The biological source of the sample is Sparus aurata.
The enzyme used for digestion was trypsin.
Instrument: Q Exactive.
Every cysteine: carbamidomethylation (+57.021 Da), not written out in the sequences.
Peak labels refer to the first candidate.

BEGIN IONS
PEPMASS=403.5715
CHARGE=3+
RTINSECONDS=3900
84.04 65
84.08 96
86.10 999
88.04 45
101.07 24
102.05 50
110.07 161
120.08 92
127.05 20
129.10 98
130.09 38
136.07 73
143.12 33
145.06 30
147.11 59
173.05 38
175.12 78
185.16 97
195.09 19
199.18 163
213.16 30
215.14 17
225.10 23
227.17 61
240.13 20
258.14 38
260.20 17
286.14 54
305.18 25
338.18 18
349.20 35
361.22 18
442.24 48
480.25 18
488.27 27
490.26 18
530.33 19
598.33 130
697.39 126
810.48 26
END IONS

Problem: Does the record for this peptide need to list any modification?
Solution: Nope.

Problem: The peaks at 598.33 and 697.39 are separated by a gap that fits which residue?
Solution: A residue mass of 99.07, that of valine (V), matches the observed gap of 99.06.

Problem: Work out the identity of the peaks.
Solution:
m/z 84.08: imm(K-NH3)
m/z 86.10: imm(L/I)
m/z 88.04: a1
m/z 110.07: imm(H)
m/z 129.10: y1-H2O
m/z 130.09: y1-NH3
m/z 145.06: a2
m/z 147.11: y1
m/z 173.05: b2
m/z 185.16: internal-IV-CO
m/z 199.18: internal-LI-CO
m/z 213.16: internal-IV
m/z 225.10: internal-HS
m/z 227.17: internal-LI
m/z 258.14: a3
m/z 286.14: b3
m/z 305.18: y3
m/z 349.20: y7^2+
m/z 442.24: y4
m/z 598.33: y6
m/z 697.39: y7
m/z 810.48: y8

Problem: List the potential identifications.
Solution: DGLIIVGVHSAK
Est. probability: 99%
Alternatives: nothing close

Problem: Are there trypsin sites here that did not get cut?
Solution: None.